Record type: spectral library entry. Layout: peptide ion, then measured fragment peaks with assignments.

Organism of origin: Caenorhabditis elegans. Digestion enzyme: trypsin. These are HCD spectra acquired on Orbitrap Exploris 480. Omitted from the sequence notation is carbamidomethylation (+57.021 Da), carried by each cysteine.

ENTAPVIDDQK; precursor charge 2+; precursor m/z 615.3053
<pre>
	129.102;876 [y1-H2O]
	136.075;522
	143.117;733
	147.112;573 [y1]
	169.132;828 [internal PV-CO]
	171.112;779
	197.128;656 [internal PV]
	199.070;456
	216.097;744 [a2]
	226.081;1429 [b2-H2O]
	244.091;1528 [b2]
	258.143;573 [y2-NH3]
	275.170;851 [y2]
	281.121;469
	299.133;759
	309.117;2546
	327.128;3562 [b3-H2O]
	345.138;1184 [b3]
	352.159;908
	353.142;573
	380.154;698
	390.197;775 [y3]
	398.165;948 [b4-H2O]
	407.717;1311 [y7++]
	421.246;756
	421.748;1160
	425.239;413 [internal PVID]
	505.222;1379 [y4]
	522.776;420
	529.781;399
	540.265;1317 [internal PVIDD]
	618.305;1936 [y5]
	668.322;429 [internal PVIDDQ]
	717.372;707 [y6]
	814.425;10000 [y7]
	841.488;866
	842.487;1794
	885.464;1395 [y8]
	986.511;801 [y9]
	1058.564;576
</pre>
How sure: high, 99%

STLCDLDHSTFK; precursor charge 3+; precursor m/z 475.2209
<pre>
	120.080;8301 [F immonium]
	129.102;8540 [y1-H2O]
	130.086;3101 [y1-NH3]
	131.117;3452
	133.042;2363 [C(cam) immonium]
	136.075;1064
	143.081;6191
	147.112;4832 [y1]
	161.091;7534 [a2]
	171.076;1777 [b2-H2O]
	173.091;1045
	175.118;1129
	187.143;4275 [internal TL-CO]
	189.086;5605 [b2]
	197.127;1761 [internal TL-H2O]
	201.122;1063
	215.139;1429 [internal TL]
	274.120;1632 [internal LC]
	276.063;2671 [internal CD]
	284.160;1536 [b3-H2O]
	294.180;1681 [y2]
	388.229;1837
	389.149;1709 [internal LCD]
	424.221;1063 [y7++]
	481.730;1272 [y8++]
	482.255;2473 [y4]
	529.206;997
	552.740;1384 [y9-H2O++]
	553.237;3376 [y9-NH3++]
	560.277;3179
	561.746;10000 [y9++]
	618.284;3586 [y10++]
	619.309;3679 [y5]
	652.314;1356
	659.343;2524
	734.344;3188 [y6]
	811.308;1005
	847.430;2032 [y7]
	962.450;5171 [y8]
	1122.484;2551 [y9]
</pre>
How sure: high, 99%